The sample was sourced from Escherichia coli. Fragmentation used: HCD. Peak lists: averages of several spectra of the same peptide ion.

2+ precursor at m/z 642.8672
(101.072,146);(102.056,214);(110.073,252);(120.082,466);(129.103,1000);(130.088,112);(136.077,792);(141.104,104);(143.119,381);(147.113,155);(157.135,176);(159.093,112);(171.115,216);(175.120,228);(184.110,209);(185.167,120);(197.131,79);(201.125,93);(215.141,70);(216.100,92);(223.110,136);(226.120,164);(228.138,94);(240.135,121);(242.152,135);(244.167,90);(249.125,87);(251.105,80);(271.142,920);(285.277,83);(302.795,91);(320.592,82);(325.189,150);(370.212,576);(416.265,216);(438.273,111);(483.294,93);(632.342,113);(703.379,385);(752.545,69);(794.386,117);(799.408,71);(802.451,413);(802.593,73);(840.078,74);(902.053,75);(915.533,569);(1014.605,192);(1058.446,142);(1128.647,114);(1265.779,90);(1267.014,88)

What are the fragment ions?
175.120 y1 +R
416.265 y4 +VAA
632.342 y6 +TD
703.379 y7 +A
802.451 y8 +V
915.533 y9 +L
1014.605 y10 +V
1128.647 y11 +N
271.142 b2 +(cam)-VN
370.212 b3 +V
483.294 b4 +L
129.103 a1
143.119 int(VA-CO)
171.115 int(VA)
242.152 int(VAA)

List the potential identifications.
(cam)-VNVLVATDVAAR
Confidence: high

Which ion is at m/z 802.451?
The m/z 802.451 peak is y8, meaning the last 8 residues (VATDVAAR), charge 1+.

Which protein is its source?
ATP-dependent RNA helicase SrmB (srmB, P21507), residues 299 to 310.

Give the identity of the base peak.
Peak m/z 129.103 -> a1: the first residue (V), charge 1+, minus CO.

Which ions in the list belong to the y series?
y1, y4, y6, y7, y8, y9, y10 and y11.